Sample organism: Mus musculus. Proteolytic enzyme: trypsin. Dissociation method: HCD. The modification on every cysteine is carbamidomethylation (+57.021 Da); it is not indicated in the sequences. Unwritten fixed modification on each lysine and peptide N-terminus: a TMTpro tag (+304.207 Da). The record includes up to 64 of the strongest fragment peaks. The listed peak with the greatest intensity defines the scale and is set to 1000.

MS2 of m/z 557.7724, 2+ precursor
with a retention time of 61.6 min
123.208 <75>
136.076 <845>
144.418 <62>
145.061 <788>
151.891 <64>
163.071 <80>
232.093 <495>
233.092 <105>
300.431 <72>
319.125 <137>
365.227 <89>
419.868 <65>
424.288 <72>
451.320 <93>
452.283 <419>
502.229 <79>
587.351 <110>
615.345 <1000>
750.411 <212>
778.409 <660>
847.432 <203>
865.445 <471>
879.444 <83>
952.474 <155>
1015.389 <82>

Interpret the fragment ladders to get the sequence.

Precursor: m/z 557.7724; charge: 2+; neutral mass: 1113.530 Da.

b series, read from the N-terminus, beginning at a proton (1.007):
b1 452.283: +451.276 = F with the terminal +304.21
b2 615.345: +163.062 = Y
b3 778.409: +163.064 = Y
b4 865.445: +87.036 = S
b5 952.474: +87.029 = S
The last b ion falls 144.05 short of MH+ minus water, which corresponds to a gap that may be G + S (this step gives no order)

Result: FYYSS[144.05], incomplete where a mass is shown.

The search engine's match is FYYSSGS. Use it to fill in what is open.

144.05 = GS (calculated 144.053)
The whole peptide comes to 1113.530 Da, against 1113.530 measured.

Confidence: high
Annotated peaks: 615.35 b2, 136.08 imm(Y), 145.06 y2-H2O, 778.41 b3, 232.09 y3-H2O, 865.45 b4, 452.28 b1, 750.41 a3, 847.43 b4-H2O, 952.47 b5, 319.13 y4-H2O, 587.35 a2, 163.07 y2, 424.29 a1